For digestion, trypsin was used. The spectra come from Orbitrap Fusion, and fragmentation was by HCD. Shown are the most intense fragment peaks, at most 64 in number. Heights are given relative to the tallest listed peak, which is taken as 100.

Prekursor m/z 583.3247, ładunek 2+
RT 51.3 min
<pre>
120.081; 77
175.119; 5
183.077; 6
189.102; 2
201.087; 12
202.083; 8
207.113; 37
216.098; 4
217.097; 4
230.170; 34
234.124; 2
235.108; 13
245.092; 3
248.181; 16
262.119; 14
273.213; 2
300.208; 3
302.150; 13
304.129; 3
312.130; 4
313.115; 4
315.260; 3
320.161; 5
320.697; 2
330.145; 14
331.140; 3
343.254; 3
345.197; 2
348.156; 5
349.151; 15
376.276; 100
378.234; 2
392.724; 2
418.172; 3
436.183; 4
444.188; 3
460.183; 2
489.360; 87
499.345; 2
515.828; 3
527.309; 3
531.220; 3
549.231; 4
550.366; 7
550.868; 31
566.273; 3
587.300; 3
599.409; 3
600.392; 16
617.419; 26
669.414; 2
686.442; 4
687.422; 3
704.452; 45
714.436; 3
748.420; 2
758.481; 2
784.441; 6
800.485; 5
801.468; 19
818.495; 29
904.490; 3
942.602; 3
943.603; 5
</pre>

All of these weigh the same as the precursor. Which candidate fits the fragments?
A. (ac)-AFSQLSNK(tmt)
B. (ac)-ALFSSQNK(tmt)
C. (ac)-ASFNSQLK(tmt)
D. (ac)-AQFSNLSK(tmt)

The answer is C. Matched b and y ions: 3 for A, 1 for B, 8 for C and 1 for D.

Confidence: 99%
Assigned peaks: immonium F 120.081; b2-H2O 183.077; b2 201.087; int NS 202.083; int SF-CO 207.113; int SQ 216.098; int SF-H2O 217.097; cleaved tag 230.170; int FN-CO 234.124; int SF 235.108; int FN 262.119; a3 320.161; b3-H2O 330.145; int SFN-H2O 331.140; b3 348.156; int SFN 349.151; y1 376.276; int SFNS 436.183; b4-H2O 444.188; y2 489.360; b5-H2O 531.220; b5 549.231; y3-H2O 599.409; y3-NH3 600.392; y3 617.419; y4-H2O 686.442; y4-NH3 687.422; y4 704.452; y5-H2O 800.485; y5-NH3 801.468; y5 818.495